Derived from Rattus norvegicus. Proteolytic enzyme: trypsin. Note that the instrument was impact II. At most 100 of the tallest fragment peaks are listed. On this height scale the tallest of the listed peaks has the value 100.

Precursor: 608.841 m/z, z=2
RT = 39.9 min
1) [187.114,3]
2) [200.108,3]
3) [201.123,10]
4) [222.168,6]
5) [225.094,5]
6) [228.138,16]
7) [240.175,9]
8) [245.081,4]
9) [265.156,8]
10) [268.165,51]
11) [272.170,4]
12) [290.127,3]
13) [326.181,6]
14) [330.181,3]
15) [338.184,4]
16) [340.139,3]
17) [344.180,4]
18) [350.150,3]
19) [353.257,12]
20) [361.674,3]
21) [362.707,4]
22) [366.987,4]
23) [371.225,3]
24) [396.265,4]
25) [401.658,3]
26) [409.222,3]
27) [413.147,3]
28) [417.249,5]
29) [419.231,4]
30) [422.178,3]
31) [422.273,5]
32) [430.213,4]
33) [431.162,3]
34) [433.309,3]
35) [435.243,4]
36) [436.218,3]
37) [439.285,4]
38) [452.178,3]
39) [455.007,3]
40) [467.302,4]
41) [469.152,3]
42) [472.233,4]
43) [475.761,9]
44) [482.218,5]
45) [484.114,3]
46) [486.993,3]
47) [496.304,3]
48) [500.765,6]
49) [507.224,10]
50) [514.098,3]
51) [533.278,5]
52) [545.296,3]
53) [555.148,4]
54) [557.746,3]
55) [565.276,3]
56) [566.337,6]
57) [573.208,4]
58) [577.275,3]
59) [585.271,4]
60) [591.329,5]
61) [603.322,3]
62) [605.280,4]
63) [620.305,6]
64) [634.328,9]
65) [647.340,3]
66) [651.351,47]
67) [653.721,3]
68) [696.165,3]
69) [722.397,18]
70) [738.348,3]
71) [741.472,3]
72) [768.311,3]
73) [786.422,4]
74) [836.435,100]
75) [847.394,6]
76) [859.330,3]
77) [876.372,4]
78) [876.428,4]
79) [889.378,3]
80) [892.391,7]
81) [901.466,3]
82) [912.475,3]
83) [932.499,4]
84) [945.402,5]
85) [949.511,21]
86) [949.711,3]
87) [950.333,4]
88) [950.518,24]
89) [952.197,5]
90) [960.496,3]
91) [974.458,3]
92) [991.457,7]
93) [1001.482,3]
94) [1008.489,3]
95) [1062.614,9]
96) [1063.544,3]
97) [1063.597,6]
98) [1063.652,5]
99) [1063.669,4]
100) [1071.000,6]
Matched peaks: 417.25 y_3 | 651.35 y_5 | 326.18 y_5²⁺ | 722.40 y_6 | 836.44 y_7 | 949.51 y_8 | 1062.61 y_9 | 268.17 b_3 | 566.34 b_6 | 634.33 y_5-NH3 | 932.50 y_8-NH3 | 240.18 a_3 | 950.52 y_8+i
Sequences that fit:
#1 GPLINAPHLER: 0.99
Chemical formula: C54H89N17O15; Protein's organism: Rattus norvegicus; Neutral mass: 1215.667 Da